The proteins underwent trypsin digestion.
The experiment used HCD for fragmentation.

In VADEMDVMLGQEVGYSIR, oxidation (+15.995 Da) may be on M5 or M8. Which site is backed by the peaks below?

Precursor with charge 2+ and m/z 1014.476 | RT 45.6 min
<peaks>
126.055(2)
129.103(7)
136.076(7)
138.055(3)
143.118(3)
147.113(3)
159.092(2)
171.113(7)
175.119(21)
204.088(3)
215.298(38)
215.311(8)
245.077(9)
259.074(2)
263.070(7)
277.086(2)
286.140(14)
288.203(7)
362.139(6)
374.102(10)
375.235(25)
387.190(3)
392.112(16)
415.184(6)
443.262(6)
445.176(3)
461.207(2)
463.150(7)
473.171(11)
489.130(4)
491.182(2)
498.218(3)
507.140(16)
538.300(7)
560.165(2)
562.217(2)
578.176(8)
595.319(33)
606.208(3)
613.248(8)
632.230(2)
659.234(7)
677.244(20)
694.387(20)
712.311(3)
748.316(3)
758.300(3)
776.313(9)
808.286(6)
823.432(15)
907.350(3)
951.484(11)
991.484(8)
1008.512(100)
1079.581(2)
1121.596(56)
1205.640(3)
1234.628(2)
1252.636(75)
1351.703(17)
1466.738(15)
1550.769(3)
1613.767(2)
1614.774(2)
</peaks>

There is a fit between b6 at 677.244, y11 at 1252.636 and y12 at 1351.703 and M5, and none between b6 at 677.244, y11 at 1252.636 and y12 at 1351.703 and M8. Site assignment: M5 (VADEM[+15.9949]DVMLGQEVGYSIR).

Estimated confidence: confident
Peaks accounted for:
| m/z | ion |
|---|---|
| 136.076 | immonium Y |
| 143.118 | a2 |
| 171.113 | b2 |
| 175.119 | y1 |
| 245.077 | int(DE) |
| 259.074 | int(EM[+15.9949]-H2O) |
| 263.070 | int(M[+15.9949]D) |
| 277.086 | int(EM[+15.9949]) |
| 286.140 | b3 |
| 288.203 | y2 |
| 362.139 | int(M[+15.9949]DV) |
| 374.102 | int(DEM[+15.9949]-H2O) |
| 375.235 | y3 |
| 387.190 | a4 |
| 392.112 | int(DEM[+15.9949]) |
| 415.184 | b4 |
| 463.150 | int(ADEM[+15.9949]) |
| 491.182 | int(EM[+15.9949]DV) |
| 498.218 | b5-CH4SO |
| 507.140 | int(DEM[+15.9949]D) |
| 538.300 | y4 |
| 562.217 | b5 |
| 595.319 | y5 |
| 613.248 | b6-CH4SO |
| 659.234 | b6-H2O |
| 677.244 | b6 |
| 694.387 | y6 |
| 712.311 | b7-CH4SO |
| 748.316 | a7 |
| 758.300 | b7-H2O |
| 776.313 | b7 |
| 823.432 | y7 |
| 907.350 | b8 |
| 951.484 | y8 |
| 991.484 | y9-NH3 |
| 1008.512 | y9 |
| 1121.596 | y10 |
| 1234.628 | y11-H2O |
| 1252.636 | y11 |
| 1351.703 | y12 |
| 1466.738 | y13 |
| 1613.767 | y14 |
| 1614.774 | y14 isotope |